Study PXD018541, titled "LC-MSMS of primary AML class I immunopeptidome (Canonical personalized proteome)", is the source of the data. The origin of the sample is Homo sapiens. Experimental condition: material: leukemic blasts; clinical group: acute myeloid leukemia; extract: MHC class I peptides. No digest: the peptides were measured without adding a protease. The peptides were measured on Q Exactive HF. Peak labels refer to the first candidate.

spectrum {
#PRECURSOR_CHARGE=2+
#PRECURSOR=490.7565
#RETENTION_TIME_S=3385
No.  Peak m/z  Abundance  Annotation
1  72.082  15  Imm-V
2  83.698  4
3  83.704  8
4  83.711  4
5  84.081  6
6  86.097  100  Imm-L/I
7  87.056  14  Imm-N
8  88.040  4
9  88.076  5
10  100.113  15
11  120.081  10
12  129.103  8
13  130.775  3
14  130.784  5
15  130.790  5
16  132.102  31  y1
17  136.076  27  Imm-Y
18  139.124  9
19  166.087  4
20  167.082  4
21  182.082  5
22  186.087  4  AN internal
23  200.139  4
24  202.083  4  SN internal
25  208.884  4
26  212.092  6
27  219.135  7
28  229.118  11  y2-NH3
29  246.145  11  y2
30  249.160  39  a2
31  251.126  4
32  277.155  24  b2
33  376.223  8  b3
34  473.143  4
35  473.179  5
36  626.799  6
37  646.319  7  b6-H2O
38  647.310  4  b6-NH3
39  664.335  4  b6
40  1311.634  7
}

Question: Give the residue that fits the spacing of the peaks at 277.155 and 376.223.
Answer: Between the peaks lies a gap of 99.068, matching valine (V), for which the residue mass is 99.068.

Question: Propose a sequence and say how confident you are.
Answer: YIVSNSANL
Confidence: 0.99
Alternatives: n/a

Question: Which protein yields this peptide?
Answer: Caspase recruitment domain-containing protein 8 (CARD8, Q9Y2G2), residues 374 to 382.

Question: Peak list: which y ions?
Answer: y1 and y2.